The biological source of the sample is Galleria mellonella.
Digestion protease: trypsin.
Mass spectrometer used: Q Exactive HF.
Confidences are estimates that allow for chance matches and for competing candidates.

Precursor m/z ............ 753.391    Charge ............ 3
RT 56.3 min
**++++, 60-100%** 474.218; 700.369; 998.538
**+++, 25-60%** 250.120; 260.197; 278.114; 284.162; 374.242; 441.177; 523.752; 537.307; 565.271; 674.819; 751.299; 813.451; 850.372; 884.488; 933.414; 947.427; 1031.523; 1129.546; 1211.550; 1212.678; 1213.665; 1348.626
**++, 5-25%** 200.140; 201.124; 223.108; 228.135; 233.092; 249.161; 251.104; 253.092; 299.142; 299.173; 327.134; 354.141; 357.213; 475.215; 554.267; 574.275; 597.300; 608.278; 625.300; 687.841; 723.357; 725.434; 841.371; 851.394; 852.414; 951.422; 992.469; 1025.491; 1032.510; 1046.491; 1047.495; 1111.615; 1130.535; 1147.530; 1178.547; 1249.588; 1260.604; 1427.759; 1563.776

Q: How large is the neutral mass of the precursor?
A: Result 2257.151 Da; calc: (m/z − 1.00728) × 3.

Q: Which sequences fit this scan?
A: PVSYFTHDVTLNALYYNIK (0.99)

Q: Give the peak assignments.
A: 260.197 [y2 +IK], 374.242 [y3 +N], 537.307 [y4 +Y], 700.369 [y5 +Y], 813.451 [y6 +L], 884.488 [y7 +A], 998.538 [y8 +N], 1111.615 [y9 +L], 1212.678 [y10 +T], 1031.523 [y17++], 284.162 [b3 +PVS], 947.427 [b8], 474.218 [b8++], 1046.491 [b9 +V], 523.752 [b9++], 1147.530 [b10 +T], 574.275 [b10++], 687.841 [b12++ +LN], 723.357 [b13++ +A], 357.213 [y3-NH3], 1129.546 [b10-H2O], 565.271 [b10-H2O++], 200.140 [internal-LN-CO], 201.124 [internal-VT], 223.108 [internal-SY-CO], 228.135 [internal-LN], 233.092 [internal-SY-H2O], 250.120 [internal-YN-CO], 251.104 [internal-SY], 253.092 [internal-HD], 278.114 [internal-YN], 299.142 [internal-YY-CO], 299.173 [internal-LNA], 327.134 [internal-YY], 354.141 [internal-THD], 441.177 [internal-YYN], 1047.495 [b9 iso1]

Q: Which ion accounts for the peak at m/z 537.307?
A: Peak at m/z 537.307, assigned y4: the last 4 residues (YNIK), charge 1+.

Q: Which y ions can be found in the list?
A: y2, y3, y4, y5, y6, y7, y8, y9, y10 and y17.

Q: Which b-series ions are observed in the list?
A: b3, b8, b9, b10, b12 and b13.